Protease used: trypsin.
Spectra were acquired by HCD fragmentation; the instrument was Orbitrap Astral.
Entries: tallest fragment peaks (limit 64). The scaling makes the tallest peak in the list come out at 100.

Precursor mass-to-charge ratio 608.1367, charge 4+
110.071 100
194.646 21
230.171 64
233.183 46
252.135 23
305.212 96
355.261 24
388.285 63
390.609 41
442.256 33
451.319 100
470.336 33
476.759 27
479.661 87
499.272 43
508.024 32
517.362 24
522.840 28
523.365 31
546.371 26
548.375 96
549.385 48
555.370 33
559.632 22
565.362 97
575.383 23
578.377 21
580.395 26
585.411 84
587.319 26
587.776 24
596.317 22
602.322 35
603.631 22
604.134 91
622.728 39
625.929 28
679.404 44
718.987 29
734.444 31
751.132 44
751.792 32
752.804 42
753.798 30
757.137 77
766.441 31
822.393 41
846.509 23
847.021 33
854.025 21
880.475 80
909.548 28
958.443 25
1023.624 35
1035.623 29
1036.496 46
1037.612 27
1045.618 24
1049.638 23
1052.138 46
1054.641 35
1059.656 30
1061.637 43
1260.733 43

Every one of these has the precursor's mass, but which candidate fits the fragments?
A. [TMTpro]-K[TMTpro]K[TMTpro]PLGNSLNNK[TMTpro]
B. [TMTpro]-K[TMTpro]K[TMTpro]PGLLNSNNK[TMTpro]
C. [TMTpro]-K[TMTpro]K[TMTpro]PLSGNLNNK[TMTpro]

Answer: B ([TMTpro]-K[TMTpro]K[TMTpro]PGLLNSNNK[TMTpro]).

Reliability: 99%
Assignments: y1 451.319; y2 565.362; tag ion 305.212; b5^3 479.661; b2^2 585.411; y5 880.475; y3 679.404; y9 1260.733; b2^3 390.609; b7^3 555.370; y10^2 847.021; y4 766.441; b5^2 718.987; b6^3 517.362; parent-H2O^4 603.631